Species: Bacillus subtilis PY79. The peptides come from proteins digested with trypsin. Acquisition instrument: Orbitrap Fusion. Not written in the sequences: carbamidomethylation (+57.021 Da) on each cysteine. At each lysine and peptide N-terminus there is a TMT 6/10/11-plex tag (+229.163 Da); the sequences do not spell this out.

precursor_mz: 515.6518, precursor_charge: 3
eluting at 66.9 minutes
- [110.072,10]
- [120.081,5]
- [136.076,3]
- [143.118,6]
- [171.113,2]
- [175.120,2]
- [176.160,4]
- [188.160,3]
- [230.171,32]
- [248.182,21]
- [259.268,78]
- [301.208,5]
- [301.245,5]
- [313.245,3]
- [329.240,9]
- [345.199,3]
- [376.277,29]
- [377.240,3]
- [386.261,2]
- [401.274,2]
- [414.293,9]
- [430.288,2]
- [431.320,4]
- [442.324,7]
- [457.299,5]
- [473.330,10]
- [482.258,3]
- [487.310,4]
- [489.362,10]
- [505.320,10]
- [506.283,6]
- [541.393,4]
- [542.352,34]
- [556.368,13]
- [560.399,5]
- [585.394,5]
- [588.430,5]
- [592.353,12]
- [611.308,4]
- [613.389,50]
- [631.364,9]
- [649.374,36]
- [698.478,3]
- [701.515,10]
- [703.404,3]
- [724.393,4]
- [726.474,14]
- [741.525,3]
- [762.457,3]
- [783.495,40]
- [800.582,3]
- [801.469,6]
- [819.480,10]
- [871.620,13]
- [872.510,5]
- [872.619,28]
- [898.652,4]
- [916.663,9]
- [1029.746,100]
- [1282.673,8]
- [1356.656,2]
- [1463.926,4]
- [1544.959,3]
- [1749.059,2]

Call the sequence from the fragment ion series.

The 3+ precursor at m/z 515.6518 corresponds to a neutral mass of 1543.934 Da.

y ladder, starting at 19.018 for water plus a proton, read from the C-terminus:
y1 376.277: +357.259 = K(+229.16)
y2 505.320: +129.043 = E
y3 592.353: +87.033 = S
y4 649.374: +57.021 = G
y5 762.457: +113.083 = L/I
y6 819.480: +57.023 = G
End of the y ladder to MH+: 725.46 = an open gap

b series, read from the N-terminus, starting from a proton (1.007):
b1 301.208: +300.201 = A with the terminal +229.16
b2 414.293: +113.085 = L/I
b3 542.352: +128.059 = Q
b4 613.389: +71.037 = A
b5 726.474: +113.085 = L/I
b6 783.495: +57.021 = G

Answer: the peptide is ALQALGLGSEK, with calculated mass 1543.934 Da. The steps do not tell L from I, so the letters chosen there are not shown by the ladders.

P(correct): 99%
Peaks accounted for: 230.171 [cleaved tag], 301.208 [b1], 376.277 [y1], 414.293 [b2], 487.310 [y2-H2O], 505.320 [y2], 542.352 [b3], 585.394 [a4], 592.353 [y3], 613.389 [b4], 631.364 [y4-H2O], 649.374 [y4], 698.478 [a5], 726.474 [b5], 762.457 [y5], 783.495 [b6], 801.469 [y6-H2O], 819.480 [y6]